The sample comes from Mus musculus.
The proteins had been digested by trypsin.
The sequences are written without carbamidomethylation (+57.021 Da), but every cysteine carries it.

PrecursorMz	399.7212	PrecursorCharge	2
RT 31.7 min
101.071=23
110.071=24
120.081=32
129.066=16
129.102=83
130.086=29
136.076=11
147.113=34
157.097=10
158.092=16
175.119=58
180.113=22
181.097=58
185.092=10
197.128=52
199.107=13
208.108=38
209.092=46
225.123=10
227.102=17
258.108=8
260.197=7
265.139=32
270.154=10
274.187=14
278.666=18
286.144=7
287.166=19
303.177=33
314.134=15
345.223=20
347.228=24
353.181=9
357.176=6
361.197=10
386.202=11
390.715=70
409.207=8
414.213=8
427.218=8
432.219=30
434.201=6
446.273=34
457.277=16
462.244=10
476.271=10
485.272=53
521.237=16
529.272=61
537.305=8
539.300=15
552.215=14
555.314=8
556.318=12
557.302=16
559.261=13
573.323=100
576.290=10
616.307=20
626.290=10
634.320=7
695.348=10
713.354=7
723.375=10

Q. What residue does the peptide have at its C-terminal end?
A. Lysine, symbol K.

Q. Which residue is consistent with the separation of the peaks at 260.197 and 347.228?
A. The two peaks differ by 87.031; this matches serine (S), residue mass 87.032.

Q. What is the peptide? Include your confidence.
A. QPPESLK, high

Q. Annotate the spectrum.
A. 101.071 a_1, 129.102 y_1-H2O, 130.086 y_1-NH3, 147.113 y_1, 208.108 b_2-H2O, 209.092 b_2-NH3, 260.197 y_2, 287.166 y_5++, 314.134 internal-PES, 347.228 y_3, 390.715 precursor-H2O++, 427.218 internal-PESL, 434.201 b_4-H2O, 476.271 y_4, 521.237 b_5-H2O, 555.314 y_5-H2O, 573.323 y_5, 634.320 b_6-H2O

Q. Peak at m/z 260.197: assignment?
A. Ion y_2 is the peak at m/z 260.197: the last 2 residues (LK), charge 1+.

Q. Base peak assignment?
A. Ion: y_5. m/z: 573.323. Corresponds to the last 5 residues (PESLK), charge 1+.